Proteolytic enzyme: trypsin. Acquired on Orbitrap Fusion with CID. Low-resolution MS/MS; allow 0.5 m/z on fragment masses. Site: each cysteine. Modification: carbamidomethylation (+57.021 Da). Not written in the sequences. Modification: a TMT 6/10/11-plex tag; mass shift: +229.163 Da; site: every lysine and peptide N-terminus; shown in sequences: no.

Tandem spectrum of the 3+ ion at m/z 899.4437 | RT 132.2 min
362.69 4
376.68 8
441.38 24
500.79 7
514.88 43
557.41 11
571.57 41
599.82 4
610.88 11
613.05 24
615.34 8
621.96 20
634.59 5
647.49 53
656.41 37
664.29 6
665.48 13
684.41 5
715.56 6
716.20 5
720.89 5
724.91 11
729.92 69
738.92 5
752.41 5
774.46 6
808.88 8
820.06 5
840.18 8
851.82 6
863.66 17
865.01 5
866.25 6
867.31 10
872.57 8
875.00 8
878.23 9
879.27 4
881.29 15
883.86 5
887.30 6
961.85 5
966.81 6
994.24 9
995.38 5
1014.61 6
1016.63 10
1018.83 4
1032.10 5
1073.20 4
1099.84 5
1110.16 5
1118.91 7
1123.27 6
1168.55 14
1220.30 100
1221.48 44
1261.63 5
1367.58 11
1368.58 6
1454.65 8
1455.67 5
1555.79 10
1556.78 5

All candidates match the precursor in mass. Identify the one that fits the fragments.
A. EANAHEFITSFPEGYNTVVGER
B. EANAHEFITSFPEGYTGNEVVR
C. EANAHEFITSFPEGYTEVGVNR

A (EANAHEFITSFPEGYNTVVGER). Totals of matched b and y ions: 25 for A, 22 for B and 22 for C.

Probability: 99%
Fragment matches:
y11: 1220.30
b11-H2O(2+): 729.92
y11 M+1: 1221.48
b7(2+): 514.88
b8(2+): 571.57
b10-H2O(2+): 656.41
b6(2+): 441.38
b9(2+): 621.96
b6: 881.29
b19(2+): 1168.55
b10(2+): 665.48
y11(2+): 610.88
y12: 1367.58
y14: 1555.79
y9: 994.24
y13: 1454.65
b5(2+): 376.68
b4: 615.34
b18(2+): 1118.91
b13(2+): 851.82
y7: 774.46
y12 M+1: 1368.58
b15(2+): 961.85
b11(2+): 738.92
y14 M+1: 1556.78
b5: 752.41
y12(2+): 684.41
y9 M+1: 995.38
y13 M+1: 1455.67
b21(2+): 1261.63
b16(2+): 1018.83